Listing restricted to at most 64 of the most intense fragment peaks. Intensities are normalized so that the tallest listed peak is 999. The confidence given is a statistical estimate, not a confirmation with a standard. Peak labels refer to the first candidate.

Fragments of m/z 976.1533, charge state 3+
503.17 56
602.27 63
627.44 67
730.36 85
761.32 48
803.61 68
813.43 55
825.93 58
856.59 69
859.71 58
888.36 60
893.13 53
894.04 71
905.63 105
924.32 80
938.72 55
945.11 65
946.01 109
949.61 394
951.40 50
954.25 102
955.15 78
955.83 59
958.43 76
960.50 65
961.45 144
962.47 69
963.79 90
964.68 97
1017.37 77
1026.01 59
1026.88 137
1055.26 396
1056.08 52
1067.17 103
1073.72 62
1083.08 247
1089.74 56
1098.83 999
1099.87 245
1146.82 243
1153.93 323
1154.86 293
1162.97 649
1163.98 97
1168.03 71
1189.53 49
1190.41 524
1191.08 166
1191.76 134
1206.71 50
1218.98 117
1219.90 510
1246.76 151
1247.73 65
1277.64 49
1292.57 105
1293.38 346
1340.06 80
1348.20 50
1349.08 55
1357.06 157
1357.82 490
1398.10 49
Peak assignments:
- 627.44: y6
- 803.61: y16^2
- 1055.26: y20^2
- 1098.83: y21^2
- 1162.97: y22^2
- 1219.90: y23^2
- 1293.38: y24^2
- 1357.82: y25^2
- 905.63: y25^3
- 602.27: b5
- 730.36: b6
- 964.68: b8
Interpretation: IVEFLQSFDEITAM(ox)TGDGVN(deam)DAPALKK 50%; or none of these 50%
Observed mass: 2925.438 Da

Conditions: Sample from Mus musculus. The protein sample was treated with trypsin for digestion. Note that the data were acquired on LTQ Orbitrap Elite with CID fragmentation. Fragment m/z values are accurate only to about 0.5.